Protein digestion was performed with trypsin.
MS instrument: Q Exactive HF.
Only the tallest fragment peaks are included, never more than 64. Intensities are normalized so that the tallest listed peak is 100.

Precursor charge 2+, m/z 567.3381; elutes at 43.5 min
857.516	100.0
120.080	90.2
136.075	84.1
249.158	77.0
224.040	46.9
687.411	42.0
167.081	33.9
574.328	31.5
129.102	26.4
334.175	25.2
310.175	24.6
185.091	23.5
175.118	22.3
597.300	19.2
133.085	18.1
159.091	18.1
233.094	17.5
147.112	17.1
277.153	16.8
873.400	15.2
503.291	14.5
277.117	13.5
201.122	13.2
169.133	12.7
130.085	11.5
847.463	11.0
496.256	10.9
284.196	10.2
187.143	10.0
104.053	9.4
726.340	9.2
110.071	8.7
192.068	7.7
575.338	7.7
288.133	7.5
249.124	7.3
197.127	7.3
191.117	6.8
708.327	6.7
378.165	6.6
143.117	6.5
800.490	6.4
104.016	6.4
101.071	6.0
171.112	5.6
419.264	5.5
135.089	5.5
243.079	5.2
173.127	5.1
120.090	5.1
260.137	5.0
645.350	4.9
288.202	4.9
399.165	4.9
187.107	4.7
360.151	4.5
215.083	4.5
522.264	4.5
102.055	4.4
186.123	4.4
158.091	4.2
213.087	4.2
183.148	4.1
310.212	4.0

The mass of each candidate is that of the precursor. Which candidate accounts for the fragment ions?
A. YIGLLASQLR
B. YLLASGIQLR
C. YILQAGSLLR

YIGLLASQLR (A). Match counts for b and y ions: 9 for A, 4 for B and 4 for C.

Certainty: 99%
Peaks accounted for:
| m/z | ion |
|---|---|
| 857.516 | y(8) |
| 136.075 | imm. Y |
| 249.158 | a(2) |
| 687.411 | y(6) |
| 574.328 | y(5) |
| 334.175 | b(3) |
| 175.118 | y(1) |
| 277.153 | b(2) |
| 503.291 | y(4) |
| 284.196 | internal IGL |
| 143.117 | internal IG-CO |
| 800.490 | y(7) |
| 101.071 | imm. Q |
| 171.112 | internal IG |
| 288.202 | y(2) |
| 158.091 | y(1)-NH3 |